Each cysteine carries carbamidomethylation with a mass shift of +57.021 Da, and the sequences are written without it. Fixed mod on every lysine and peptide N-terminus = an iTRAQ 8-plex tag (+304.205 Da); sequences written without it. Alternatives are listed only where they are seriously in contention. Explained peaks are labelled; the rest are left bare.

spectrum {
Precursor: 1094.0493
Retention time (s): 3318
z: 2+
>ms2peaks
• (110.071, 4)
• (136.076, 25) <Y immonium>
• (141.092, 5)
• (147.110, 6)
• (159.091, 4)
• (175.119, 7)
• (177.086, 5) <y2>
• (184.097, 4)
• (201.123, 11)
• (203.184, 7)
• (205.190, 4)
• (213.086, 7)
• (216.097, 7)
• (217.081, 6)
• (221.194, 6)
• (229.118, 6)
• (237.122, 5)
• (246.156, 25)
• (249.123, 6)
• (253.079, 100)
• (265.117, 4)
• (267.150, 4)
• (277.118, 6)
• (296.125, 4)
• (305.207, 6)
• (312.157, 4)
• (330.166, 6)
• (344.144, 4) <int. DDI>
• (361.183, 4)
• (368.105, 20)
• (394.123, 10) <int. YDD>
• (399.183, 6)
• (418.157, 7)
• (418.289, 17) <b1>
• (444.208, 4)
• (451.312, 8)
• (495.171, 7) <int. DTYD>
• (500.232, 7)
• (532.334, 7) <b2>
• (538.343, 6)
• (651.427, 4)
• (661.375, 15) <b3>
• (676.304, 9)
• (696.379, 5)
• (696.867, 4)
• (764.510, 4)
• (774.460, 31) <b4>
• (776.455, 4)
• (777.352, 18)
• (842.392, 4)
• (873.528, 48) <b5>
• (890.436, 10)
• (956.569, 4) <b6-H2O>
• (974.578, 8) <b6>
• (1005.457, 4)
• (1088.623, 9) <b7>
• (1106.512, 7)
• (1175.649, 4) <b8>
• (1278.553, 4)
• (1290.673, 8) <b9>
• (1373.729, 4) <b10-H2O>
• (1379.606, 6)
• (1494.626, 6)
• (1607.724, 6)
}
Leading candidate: LNELVTNSDTYDDILSA
Estimated confidence: 99%
Mass error: -2.6 ppm; Organism: Penaeus vannamei; Order not shown by the fragments: T10-L15, S16-A17

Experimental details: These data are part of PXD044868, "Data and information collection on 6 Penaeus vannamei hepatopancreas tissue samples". This one is from Penaeus vannamei. Conditions of this sample: material: hepatopancreas; treatment: white spot syndrome virus infection; time: 12 h post infection. The digestion used trypsin. Mass spectrometer: Q Exactive HF.